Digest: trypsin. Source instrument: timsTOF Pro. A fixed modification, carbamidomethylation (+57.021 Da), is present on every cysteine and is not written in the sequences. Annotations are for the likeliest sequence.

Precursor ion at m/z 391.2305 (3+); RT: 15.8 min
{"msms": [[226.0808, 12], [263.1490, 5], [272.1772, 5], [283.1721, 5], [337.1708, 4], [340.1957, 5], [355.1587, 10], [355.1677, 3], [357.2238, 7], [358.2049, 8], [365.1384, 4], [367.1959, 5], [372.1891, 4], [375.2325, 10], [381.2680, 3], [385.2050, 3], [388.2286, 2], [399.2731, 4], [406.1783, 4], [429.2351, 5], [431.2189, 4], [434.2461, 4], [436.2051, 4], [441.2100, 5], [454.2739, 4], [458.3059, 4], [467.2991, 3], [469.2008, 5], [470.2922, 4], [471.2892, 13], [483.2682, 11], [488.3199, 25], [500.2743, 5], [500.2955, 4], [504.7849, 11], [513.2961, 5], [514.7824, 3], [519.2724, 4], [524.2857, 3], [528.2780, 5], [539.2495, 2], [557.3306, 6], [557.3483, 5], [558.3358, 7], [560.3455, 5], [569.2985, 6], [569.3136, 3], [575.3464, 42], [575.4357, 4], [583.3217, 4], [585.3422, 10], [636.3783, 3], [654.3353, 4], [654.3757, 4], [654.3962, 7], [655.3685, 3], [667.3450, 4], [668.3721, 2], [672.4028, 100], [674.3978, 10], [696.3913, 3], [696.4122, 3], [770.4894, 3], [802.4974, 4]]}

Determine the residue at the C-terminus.
R, arginine.

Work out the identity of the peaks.
672.40 -> y6 | 575.35 -> y5 | 488.32 -> y4 | 471.29 -> y4-NH3 | 375.23 -> y3 | 355.16 -> b3-NH3 | 358.20 -> y3-NH3 | 357.22 -> y3-H2O | 654.40 -> y6-H2O | 557.35 -> y5-H2O | 500.27 -> b4 | 513.30 -> y9-H2O^2 | 372.19 -> b3 | 667.35 -> b6-NH3 | 385.21 -> internal-PSLS | 655.37 -> y6-NH3

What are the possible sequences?
1. KQDKPSLSLR: 0.99